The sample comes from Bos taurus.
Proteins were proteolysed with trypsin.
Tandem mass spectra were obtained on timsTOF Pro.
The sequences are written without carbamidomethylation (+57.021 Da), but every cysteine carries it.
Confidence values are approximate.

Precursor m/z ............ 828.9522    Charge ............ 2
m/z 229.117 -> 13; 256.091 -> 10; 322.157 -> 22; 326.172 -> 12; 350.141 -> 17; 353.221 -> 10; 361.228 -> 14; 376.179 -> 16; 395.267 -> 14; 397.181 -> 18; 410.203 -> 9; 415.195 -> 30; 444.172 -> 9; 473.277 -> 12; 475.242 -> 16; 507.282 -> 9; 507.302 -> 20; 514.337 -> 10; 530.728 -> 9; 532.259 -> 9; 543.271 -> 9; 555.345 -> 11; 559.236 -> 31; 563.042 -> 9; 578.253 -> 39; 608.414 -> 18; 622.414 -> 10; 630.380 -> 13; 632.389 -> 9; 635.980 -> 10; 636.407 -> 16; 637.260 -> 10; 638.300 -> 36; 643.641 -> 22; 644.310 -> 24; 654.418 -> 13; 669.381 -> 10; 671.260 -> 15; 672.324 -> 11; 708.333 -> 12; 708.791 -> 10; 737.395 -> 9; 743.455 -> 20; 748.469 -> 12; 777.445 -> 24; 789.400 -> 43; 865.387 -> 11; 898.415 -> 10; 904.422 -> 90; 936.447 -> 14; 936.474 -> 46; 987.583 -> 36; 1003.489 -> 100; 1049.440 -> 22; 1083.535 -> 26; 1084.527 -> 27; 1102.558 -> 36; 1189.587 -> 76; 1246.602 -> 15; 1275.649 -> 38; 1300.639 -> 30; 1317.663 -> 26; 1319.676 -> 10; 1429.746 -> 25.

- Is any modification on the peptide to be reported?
  No.

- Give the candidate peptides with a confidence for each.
  LLLQSVVDANMNALR (confident)

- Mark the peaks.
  [(1003.489, "y9"), (904.422, "y8"), (1189.587, "y11"), (789.400, "y7"), (1102.558, "y10"), (636.407, "b6-H2O"), (654.418, "b6"), (473.277, "y4"), (555.345, "b5"), (543.271, "y10-NH3++")]

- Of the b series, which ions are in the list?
  b5 and b6.

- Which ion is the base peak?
  The signal at m/z 1003.489 is annotated y9: the last 9 residues (VDANMNALR), charge 1+.

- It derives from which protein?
  Beta-mannosidase (MANBA, Q29444), residues 374 to 388; the same sequence is also encoded elsewhere (other genes: 1).

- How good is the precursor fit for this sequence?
  By calculation the m/z is 828.9587, which means an error of -7.9 ppm.